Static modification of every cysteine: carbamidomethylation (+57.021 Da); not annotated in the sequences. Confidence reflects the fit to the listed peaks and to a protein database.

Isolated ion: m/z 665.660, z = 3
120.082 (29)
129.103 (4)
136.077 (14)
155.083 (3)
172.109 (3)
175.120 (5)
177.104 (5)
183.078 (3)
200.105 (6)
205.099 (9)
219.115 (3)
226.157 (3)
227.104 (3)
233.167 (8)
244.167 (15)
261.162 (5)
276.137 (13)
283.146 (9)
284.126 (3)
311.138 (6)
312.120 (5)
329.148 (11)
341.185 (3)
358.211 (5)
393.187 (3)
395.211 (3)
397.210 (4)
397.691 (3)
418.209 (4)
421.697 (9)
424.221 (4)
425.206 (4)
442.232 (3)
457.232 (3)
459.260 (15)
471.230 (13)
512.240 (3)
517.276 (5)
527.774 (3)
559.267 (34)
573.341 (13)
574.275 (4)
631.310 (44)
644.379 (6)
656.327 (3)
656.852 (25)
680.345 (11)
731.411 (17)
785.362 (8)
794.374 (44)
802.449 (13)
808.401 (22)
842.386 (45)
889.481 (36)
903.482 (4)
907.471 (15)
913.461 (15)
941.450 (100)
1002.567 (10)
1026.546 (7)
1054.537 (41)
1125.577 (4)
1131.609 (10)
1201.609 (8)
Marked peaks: [(120.082, "F immonium"), (129.103, "y1-H2O"), (136.077, "Y immonium"), (226.157, "y2-H2O"), (227.104, "internal PE"), (233.167, "internal IF-CO"), (244.167, "y2"), (261.162, "internal IF"), (284.126, "internal PEG"), (341.185, "y3-NH3"), (358.211, "y3"), (393.187, "b6++"), (397.691, "y7++"), (421.697, "b7++"), (442.232, "y4-NH3"), (459.260, "y4"), (471.230, "b8++"), (527.774, "b9++"), (559.267, "b4"), (631.310, "y6"), (785.362, "b6"), (794.374, "y7"), (842.386, "b7"), (913.461, "a8"), (941.450, "b8"), (1026.546, "a9"), (1054.537, "b9"), (1201.609, "b10")]
Rank 1: RTWDPEGVIFYGDTNPK
Assignment confidence: probable, 90%
Intensity explained: 62%
Cleavages seen: 10 of 16
From protein: Sex hormone-binding globulin (SHBG, P04278)
Position in protein: 76-92
Organism: Homo sapiens
Measured neutral mass: 1993.958 Da
Stretches of unproven order: R1-D4, P5-E6, G12-D13, P16-K17
Probably mixed in: QAEISASAPTSLR [z=2] - y1 175.120, b2 200.105, b3 329.148, y5 573.341, y6 644.379, y7 731.411, y8 802.449, y9 889.481, y10 1002.567, y11 1131.609

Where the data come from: The sample originates from Homo sapiens. MS2 fragmentation method: HCD.